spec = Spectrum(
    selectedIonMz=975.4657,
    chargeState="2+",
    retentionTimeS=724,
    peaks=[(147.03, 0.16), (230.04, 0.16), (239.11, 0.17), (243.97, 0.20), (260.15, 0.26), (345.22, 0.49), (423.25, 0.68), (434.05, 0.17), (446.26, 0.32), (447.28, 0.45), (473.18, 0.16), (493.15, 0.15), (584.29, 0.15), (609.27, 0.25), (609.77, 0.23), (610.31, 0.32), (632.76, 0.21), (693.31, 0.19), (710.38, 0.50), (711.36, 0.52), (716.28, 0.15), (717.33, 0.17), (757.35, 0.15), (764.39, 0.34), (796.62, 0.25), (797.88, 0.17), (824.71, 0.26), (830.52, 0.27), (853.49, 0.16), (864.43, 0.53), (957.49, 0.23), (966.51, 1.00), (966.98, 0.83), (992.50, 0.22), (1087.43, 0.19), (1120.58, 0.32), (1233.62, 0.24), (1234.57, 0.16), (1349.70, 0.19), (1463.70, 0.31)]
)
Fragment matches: 147.03 -> y1 +K; 260.15 -> y2 +L; 423.25 -> y3 +Y; 864.43 -> y8; 992.50 -> y9 +Q; 1120.58 -> y10 +Q; 1233.62 -> y11 +I; 1463.70 -> y13 +DD; 796.62 -> y14^2 +K; 853.49 -> y15^2 +N; 717.33 -> b6; 830.52 -> b7 +I; 764.39 -> b14^2; 584.29 -> b5-H2O; 966.51 -> prec-H2O^2; 1234.57 -> y11 iso1
Best hit: EDNKDDIQQGGNNVYLK [99%]
Elemental formula: C81H128N24O32
Theoretical neutral mass: 1948.9126 Da
Precursor mass error: +2.2 ppm
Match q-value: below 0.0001
Protein: Na+/Ca+ antiporter, CaCA family (Nmar_0590, A9A357)
Species: Nitrosopumilus maritimus
Neutral mass: 1948.917 Da
Residues whose order the peaks leave open: E1-D2, G10-V14

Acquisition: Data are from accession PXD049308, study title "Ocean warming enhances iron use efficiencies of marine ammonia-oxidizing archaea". In terms of species, the sample is from Nitrosopumilus maritimus SCM1. The sample: strain: SCM1; material: whole cells; medium: trace metal clean medium with 1 mM ammonia. Cleavage enzyme: trypsin. Tandem mass spectra were obtained on Orbitrap Fusion. Low-resolution MS/MS; allow 0.5 m/z on fragment masses.